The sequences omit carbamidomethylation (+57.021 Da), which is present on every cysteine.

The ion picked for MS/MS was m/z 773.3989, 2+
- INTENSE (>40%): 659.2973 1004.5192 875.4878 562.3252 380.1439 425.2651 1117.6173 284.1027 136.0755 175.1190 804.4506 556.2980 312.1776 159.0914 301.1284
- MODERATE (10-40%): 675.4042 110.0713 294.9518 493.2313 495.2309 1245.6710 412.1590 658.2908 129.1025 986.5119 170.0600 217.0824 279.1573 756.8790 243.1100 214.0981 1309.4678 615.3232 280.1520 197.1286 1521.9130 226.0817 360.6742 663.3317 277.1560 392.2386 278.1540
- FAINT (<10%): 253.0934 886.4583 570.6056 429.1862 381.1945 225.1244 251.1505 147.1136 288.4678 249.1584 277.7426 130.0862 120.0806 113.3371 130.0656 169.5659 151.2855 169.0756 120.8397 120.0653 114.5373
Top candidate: WNQLEAEIHLHR, 0.99
Molecular formula: C69H104N22O19 | Monoisotopic mass: 1544.7848 Da | Precursor error: -1.0 ppm | Bond coverage: 10 of 11 | Protein: Golgi-associated PDZ and coiled-coil motif-containing protein (GOPC, Q9HD26) | Taxon: Homo sapiens
Identified fragments: imm. H at 110.0713, imm. W at 159.0914, y(1) at 175.1190, internal-NQ at 243.1100, internal-IH at 251.1505, b(2)-NH3 at 284.1027, b(2) at 301.1284, y(2) at 312.1776, b(3)-NH3 at 412.1590, y(3) at 425.2651, b(3) at 429.1862, y(4) at 562.3252, y(5) at 675.4042, y(6) at 804.4506, y(7) at 875.4878, y(8)-H2O at 986.5119, y(8) at 1004.5192, y(9) at 1117.6173, y(10) at 1245.6710

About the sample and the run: In terms of species, the sample is from Homo sapiens. Fragmentation = HCD.